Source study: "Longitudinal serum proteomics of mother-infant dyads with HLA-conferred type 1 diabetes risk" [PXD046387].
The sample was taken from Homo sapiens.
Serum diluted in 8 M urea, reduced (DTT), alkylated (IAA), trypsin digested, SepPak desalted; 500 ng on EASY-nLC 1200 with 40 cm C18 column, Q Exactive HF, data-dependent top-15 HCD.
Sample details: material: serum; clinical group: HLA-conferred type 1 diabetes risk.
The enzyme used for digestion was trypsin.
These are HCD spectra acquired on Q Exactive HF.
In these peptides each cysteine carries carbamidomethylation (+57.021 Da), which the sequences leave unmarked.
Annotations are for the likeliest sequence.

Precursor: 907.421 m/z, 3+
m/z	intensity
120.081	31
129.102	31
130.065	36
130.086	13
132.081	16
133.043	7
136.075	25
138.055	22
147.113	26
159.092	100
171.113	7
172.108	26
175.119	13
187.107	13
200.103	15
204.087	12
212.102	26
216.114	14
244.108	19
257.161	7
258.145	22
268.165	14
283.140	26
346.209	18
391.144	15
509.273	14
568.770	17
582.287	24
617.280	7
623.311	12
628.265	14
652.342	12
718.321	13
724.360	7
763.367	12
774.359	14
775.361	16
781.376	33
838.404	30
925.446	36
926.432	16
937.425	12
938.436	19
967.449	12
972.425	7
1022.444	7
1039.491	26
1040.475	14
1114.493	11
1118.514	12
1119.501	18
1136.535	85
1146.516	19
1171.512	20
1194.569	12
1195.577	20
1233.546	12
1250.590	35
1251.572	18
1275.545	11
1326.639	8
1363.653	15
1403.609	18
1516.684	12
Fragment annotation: 147.113 -> y1, 346.209 -> y3, 509.273 -> y4, 623.311 -> y5, 724.360 -> y6, 838.404 -> y8, 925.446 -> y9, 1039.491 -> y10, 1136.535 -> y11, 568.770 -> y11(2+), 1250.590 -> y12, 1363.653 -> y13, 775.361 -> y14(2+), 200.103 -> b2, 652.342 -> b7, 781.376 -> b8, 967.449 -> b9, 1114.493 -> b10, 1171.512 -> b11, 129.102 -> y1-18, 130.086 -> y1-17, 257.161 -> y2-18, 258.145 -> y2-17, 1022.444 -> y10-17, 1118.514 -> y11-18, 1119.501 -> y11-17, 1233.546 -> y12-17, 617.280 -> y12-17(2+), 763.367 -> b8-18, 172.108 -> a2, 171.113 -> int(GL), 212.102 -> int(NP), 216.114 -> int(GW-28), 244.108 -> int(GW), 283.140 -> int(PGQ), 391.144 -> int(WM(ox)G), 582.287 -> int(PGQGLE), 136.075 -> Imm-Y, 159.092 -> Imm-W
ID: QAPGQGLEWM(ox)GWINPNSGGTNYAQK (prob. 95%)
PTMs: oxidation on M10
Molecular formula: C119H174N34O38S
Matched intensity: 69%
Bond coverage: 17 of 24
Protein: Immunoglobulin heavy variable 1-2 (IGHV1-2, P23083)
Position in protein: 58-82
Order taken from the database: Q1-A2, P3-L7, A23-Q24